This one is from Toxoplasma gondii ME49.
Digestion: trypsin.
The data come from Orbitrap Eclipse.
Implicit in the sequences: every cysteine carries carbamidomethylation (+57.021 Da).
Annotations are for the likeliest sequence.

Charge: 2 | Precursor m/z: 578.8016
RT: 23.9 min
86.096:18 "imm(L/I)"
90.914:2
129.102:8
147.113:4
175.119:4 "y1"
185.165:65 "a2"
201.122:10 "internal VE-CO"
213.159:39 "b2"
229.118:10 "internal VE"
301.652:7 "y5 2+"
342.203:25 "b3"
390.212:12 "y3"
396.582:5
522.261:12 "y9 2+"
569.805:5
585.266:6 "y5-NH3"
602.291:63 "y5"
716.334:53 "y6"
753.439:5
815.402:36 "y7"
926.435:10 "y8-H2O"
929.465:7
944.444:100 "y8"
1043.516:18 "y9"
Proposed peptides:
- IVEVNPDTNR, probability 0.99
Modified residues: none
Calculated monoisotopic mass: 1155.5884 Da
Mass error: +0.2 ppm
Matched intensity: 93%
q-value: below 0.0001
Protein: Oxidoreductase, 2OG-Fe(II) oxygenase family protein (TGME49_290920, S8G8I7)
Position in protein: 459-468
Observed mass: 1155.589 Da
Order not fixed by the main ion series: P6-D7, T8-N9